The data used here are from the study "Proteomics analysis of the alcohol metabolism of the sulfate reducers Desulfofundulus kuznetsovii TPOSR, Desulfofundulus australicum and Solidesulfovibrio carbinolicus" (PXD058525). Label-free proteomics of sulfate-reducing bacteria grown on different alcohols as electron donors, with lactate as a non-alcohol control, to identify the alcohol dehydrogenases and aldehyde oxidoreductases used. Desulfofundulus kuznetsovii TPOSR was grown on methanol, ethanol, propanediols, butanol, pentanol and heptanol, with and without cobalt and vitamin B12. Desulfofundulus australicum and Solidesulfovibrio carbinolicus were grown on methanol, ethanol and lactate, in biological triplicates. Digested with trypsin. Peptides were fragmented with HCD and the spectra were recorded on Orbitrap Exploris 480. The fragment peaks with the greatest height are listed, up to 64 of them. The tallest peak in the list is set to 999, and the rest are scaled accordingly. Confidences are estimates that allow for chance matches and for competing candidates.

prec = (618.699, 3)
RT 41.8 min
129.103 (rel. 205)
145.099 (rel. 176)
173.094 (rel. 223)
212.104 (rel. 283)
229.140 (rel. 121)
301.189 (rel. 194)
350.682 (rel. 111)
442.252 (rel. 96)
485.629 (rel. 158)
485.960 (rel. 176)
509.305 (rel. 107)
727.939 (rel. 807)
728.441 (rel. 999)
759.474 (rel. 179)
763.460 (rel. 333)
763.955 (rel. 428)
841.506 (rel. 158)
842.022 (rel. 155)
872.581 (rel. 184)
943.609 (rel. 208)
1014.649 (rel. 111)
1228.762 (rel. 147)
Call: ATGVAPETLAAIAKALASAK, very likely
Mods: none; Chemical formula: C82H144N22O26; Monoisotopic mass: 1853.0622 Da; Intensity explained: 80%; Backbone bonds with an ion: 8 of 19; Source protein: Molybdopterin oxidoreductase (C3Y92_08225, A0A4P6HJE4); Residues: 304-323; Measured neutral mass: 1853.075 Da; Order not fixed by the main ion series: A1-T2, G3-V4, P6-E7, T8-L9, A13-K20
Peak labels: 129.103 y1-H2O | 145.099 a2 | 173.094 b2 | 212.104 b3-H2O | 727.939 y15^2 | 728.441 y15^2 isotope | 759.474 y8 | 763.460 y16^2 | 763.955 y16^2 isotope | 841.506 y18^2 | 872.581 y9 | 943.609 y10 | 1014.649 y11 | 1228.762 y13